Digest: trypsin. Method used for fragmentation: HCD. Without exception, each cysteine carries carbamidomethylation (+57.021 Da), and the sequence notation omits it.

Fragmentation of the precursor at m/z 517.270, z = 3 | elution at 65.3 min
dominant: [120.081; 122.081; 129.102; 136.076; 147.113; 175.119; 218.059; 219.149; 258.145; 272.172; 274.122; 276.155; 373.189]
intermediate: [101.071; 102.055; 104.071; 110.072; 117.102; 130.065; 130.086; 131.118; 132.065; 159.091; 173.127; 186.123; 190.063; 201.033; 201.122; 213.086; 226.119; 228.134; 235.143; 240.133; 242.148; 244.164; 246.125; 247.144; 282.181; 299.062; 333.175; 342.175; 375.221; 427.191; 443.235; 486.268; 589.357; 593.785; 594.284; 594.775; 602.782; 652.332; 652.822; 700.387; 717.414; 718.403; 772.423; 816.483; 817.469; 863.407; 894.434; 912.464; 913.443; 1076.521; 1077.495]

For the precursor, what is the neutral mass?
The m/z less the proton mass (1.00728), all multiplied by 3, is 1548.788 Da.

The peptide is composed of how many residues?
It has 14 residues.

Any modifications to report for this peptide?
Yes. Modification entry: deamidation on Q9.

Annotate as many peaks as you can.
- y(1), 147.11
- y(2), 276.16
- y(3), 333.18
- y(8), 863.41
- y(10), 1076.52
- y(12)++, 652.33
- b(2), 247.14
- y(1)-H2O, 129.10
- y(1)-NH3, 130.09
- y(2)-H2O, 258.15
- y(11)-H2O++, 593.79
- y(11)-NH3++, 594.28
- a(2), 219.15
- VQN internal, 342.18
- Q immonium, 101.07
- E immonium, 102.06
- F immonium, 120.08

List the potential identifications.
- FVVQNVSAQ[Deamidated]KDGEK, 85%